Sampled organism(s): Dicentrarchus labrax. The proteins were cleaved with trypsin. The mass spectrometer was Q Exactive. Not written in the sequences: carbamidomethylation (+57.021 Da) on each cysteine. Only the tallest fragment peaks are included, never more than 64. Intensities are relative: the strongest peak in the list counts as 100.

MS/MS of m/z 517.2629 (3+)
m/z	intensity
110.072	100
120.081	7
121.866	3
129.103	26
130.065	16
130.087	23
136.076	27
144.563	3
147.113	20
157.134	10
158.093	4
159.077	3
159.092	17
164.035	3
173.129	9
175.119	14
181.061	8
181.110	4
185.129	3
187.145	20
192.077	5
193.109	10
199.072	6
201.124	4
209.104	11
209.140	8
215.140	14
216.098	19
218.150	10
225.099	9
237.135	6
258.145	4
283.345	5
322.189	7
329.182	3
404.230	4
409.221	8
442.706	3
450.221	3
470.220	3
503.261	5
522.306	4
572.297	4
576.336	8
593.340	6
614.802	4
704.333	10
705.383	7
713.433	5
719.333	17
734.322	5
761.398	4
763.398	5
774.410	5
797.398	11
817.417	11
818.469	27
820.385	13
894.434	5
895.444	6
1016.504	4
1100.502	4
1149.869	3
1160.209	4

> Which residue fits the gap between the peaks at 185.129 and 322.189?
The gap amounts to 137.060; the matching residue is histidine (H) at residue mass 137.059.

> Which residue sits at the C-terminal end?
Residue: lysine (K).

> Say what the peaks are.
- 147.113: y1
- 218.150: y2
- 404.230: y3
- 719.333: y6
- 820.385: y7
- 614.802: y11++
- 185.129: b2
- 322.189: b3
- 409.221: b4
- 522.306: b5
- 593.340: b6
- 129.103: y1-H2O
- 130.087: y1-NH3
- 201.124: y2-NH3
- 470.220: y8-H2O++
- 157.134: a2
- 110.072: imm H
- 159.092: imm W

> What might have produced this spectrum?
LAHSLAHTGEEWAK - 99%
Likely interfering peptide: SQLETSLQK, charge 2, m/z 517.28; its peaks: b2 216.098, b3 329.182, y5 576.336, y6 705.383, y7 818.469